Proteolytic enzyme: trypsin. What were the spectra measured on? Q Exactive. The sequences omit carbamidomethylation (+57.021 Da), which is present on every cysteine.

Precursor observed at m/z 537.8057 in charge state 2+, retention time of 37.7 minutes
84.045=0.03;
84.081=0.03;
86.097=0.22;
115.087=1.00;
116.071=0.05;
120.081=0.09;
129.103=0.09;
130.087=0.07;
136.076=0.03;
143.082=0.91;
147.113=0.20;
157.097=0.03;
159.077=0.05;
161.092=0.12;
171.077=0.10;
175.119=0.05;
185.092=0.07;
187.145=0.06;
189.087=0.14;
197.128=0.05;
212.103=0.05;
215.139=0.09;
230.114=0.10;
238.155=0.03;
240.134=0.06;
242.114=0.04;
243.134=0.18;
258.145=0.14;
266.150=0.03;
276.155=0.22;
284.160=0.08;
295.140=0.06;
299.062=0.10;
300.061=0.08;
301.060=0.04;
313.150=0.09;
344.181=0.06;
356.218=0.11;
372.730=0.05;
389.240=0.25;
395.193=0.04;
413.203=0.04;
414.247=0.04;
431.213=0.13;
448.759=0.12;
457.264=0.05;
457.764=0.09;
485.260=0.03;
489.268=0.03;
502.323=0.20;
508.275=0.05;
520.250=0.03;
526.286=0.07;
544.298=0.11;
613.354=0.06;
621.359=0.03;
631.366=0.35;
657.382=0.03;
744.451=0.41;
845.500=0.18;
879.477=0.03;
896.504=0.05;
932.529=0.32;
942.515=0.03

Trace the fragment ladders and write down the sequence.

Precursor (2+) at m/z 537.8057: neutral mass 1073.597 Da.

y ions read from the C-terminal end; the starting point is water plus a proton (19.018):
y1 147.113: +128.095 = K
y2 276.155: +129.042 = E
y3 389.240: +113.085 = L/I
y4 502.323: +113.083 = L/I
y5 631.366: +129.043 = E
y6 744.451: +113.085 = L/I
y7 845.500: +101.049 = T
y8 932.529: +87.029 = S
Step from the final y ion to the whole peptide (MH+): 142.08 = a mass that would fit A + A

Start at 1.007 (a proton) and follow the b series from the N-terminus:
b2 143.082: +142.075 = a mass that would fit A + A
b3 230.114: +87.032 = S

Reading, N- to C-terminus: [142.075]STLELLEK (unresolved stretches are given as masses). L = Leu or Ile.

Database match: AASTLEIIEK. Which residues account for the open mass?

142.075: AA, 142.074 by calculation
Total: 1073.597 Da calculated, 1073.597 Da from the precursor.

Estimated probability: 0.99
Identified fragments: 84.045 (immonium E-H2O), 84.081 (immonium K-NH3), 86.097 (immonium L/I), 115.087 (a2), 129.103 (y1-H2O), 130.087 (y1-NH3), 143.082 (b2), 147.113 (y1), 159.077 (AS internal), 161.092 (ST-CO internal), 171.077 (ST-H2O internal), 187.145 (TL-CO internal), 189.087 (ST internal), 197.128 (TL-H2O internal), 212.103 (b3-H2O), 215.139 (TL internal), 230.114 (b3), 243.134 (LE internal), 258.145 (y2-H2O), 276.155 (y2), 313.150 (b4-H2O), 344.181 (TLE internal), 356.218 (LEI internal), 372.730 (y6++), 389.240 (y3), 414.247 (y7-H2O++), 431.213 (STLE internal), 457.264 (TLEI internal), 457.764 (y8-H2O++), 485.260 (EIIE internal), 502.323 (y4), 613.354 (y5-H2O), 631.366 (y5), 744.451 (y6), 845.500 (y7), 932.529 (y8)